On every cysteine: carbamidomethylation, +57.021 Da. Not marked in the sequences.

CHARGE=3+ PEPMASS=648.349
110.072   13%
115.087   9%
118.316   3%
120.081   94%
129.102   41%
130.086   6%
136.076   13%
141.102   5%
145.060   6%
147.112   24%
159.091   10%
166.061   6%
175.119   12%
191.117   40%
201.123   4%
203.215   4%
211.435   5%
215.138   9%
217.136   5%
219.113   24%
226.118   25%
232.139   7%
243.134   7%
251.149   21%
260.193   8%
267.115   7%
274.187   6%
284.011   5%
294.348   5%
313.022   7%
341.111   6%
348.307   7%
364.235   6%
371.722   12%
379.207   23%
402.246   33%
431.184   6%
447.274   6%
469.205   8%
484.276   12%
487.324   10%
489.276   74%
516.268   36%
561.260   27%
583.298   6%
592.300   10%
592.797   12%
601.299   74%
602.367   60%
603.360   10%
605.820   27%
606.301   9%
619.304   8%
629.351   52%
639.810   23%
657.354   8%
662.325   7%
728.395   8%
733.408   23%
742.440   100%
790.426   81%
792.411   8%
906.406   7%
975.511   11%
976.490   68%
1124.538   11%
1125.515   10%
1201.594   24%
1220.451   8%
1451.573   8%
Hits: {"IHQHILPQGQ(deam)GMLSGIGR": "98%"}
Mods: deamidation on Q10; Chemical formula: C84H139N27O24S; Calculated mass: 1942.0207 Da; Backbone bonds with an ion: 13 of 17; Protein's organism: Homo sapiens; Neutral mass: 1942.025 Da
Matched peaks:
- b(6), 742.440
- y(8), 790.426
- y(12)²⁺, 601.299
- y(5), 489.276
- y(10), 976.490
- y(6), 602.367
- b(5), 629.351
- b(4), 516.268
- y(4), 402.246
- b(11)²⁺, 605.820
- PQ internal, 226.118
- y(12), 1201.594
- y(7), 733.408
- b(3), 379.207
- b(2), 251.149
- imm H, 110.072
- y(12)-NH3²⁺, 592.797
- b(8)²⁺, 484.276
- b(6)²⁺, 371.722
- y(1), 175.119
- y(12)-H2O²⁺, 592.300
- PQGQ(deam)G internal, 469.205
- b(12)-H2O²⁺, 662.325
- y(2), 232.139
- HIL internal, 364.235
- SG internal, 145.060
- LS internal, 201.123

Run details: Sampled organism(s): Homo sapiens. The protease used was trypsin. Fragmentation method: HCD.